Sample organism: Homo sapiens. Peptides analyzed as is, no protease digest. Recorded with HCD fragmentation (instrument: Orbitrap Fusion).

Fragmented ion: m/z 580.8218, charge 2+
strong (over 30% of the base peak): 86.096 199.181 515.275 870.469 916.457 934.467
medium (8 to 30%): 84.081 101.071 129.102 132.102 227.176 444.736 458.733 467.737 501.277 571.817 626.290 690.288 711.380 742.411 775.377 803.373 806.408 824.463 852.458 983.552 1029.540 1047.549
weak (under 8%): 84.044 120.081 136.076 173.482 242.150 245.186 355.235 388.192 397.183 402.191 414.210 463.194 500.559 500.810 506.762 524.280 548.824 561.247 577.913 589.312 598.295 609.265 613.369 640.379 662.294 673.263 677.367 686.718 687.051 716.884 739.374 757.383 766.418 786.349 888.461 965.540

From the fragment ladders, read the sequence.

Neutral mass 1159.629 Da (precursor m/z 580.8218, 2+).

Starting from water plus a proton (19.018), the y series reads from the C-terminus:
y1 132.102: +113.084 = L/I
y2 245.186: +113.084 = L/I
y? 677.367: +432.181 = unidentified residues
y? 806.408: +129.041 = E
y? 934.467: +128.059 = Q
y? 1047.549: +113.082 = L/I
End of the y ladder to MH+: 113.09 = L/I

b ladder (N-terminus first), start = proton (1.007):
b2 227.176: +226.169 = maybe L/I + L/I
b3 355.235: +128.059 = Q
b5 640.379: +285.144 = a gap (could be E + R, or V + W, in either order)
b7 916.457: +276.078 = a gap (could be E + M(+15.99), in either order)
b8 1029.540: +113.083 = L/I
Spacing between the final b ion and MH+ minus water: 113.09 = L/I

From b 640.379, y 677.367 and the neutral mass: 156.10 = R

These singly charged ions give only part of the sequence: LLQER{276.078}LL. L = Leu or Ile.

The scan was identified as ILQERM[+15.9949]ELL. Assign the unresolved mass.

276.078: M[+15.9949]E, 276.078 by calculation
Whole peptide: calculated 1159.627 Da, measured 1159.629.

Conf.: 99%
Assigned peaks:
84.044,imm. E-H2O
86.096,imm. L/I
101.071,imm. Q
132.102,y1
199.181,a2
227.176,b2
242.150,internal-LQ
245.186,y2
355.235,b3
414.210,internal-QER
458.733,b7++
467.737,y7++
506.762,b8-NH3++
515.275,b8++
524.280,y8++
548.824,prec-CH4SO++
561.247,internal-QERM[+15.9949]
571.817,prec-H2O++
613.369,y5-CH4SO
640.379,b5
677.367,y5
742.411,y6-CH4SO
806.408,y6
852.458,b7-CH4SO
870.469,y7-CH4SO
888.461,a7
916.457,b7
934.467,y7
965.540,b8-CH4SO
983.552,y8-CH4SO
1029.540,b8
1047.549,y8